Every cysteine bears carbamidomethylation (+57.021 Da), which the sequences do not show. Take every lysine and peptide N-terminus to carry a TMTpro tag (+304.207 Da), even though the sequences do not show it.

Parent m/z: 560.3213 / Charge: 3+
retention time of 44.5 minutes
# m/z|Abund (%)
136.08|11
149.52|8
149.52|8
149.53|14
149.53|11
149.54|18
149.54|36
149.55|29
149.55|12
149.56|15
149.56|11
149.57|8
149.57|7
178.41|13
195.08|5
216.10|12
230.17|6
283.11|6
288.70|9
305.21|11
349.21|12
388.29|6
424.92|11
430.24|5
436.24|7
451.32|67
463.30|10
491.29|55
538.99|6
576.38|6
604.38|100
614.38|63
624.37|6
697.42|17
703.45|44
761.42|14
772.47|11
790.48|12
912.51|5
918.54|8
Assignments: 451.32 [y1], 614.38 [y2], 761.42 [y3], 491.29 [b1], 604.38 [b2], 703.45 [b3], 790.48 [b4], 918.54 [b5], 697.42 [y3-64], 912.51 [y5-64], 772.47 [b4-18], 463.30 [a1], 576.38 [a2], 538.99 [prec-64(3+)], 216.10 [internal-SQ], 136.08 [Imm-Y], 305.21 [intact tag]
Proposed peptide: WIVSQM[+15.9949]YK, confident, 99%
PTMs: oxidation on M6; Elemental formula: C66[13C]14H125N13[15N]4O19S; Mass error: +0.7 ppm; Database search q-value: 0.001; Protein match: GTPase-activating protein and VPS9 domain-containing protein 1 (GAPVD1, Q14C86); Precursor neutral mass: 1677.942 Da

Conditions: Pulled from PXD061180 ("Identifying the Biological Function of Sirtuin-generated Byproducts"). Organism of origin: Homo sapiens. Conditions of this sample: strain: HCT116; material: cell lysate; extract: soluble fraction after 48-58 °C heat gradient; multiplexed treatments: water control, O-acetyl-ADP-ribose, ADP-ribose, nicotinamide, NAD, AMP (1 mM each). Protease: trypsin. Instrument and fragmentation method: Orbitrap Fusion Lumos, HCD.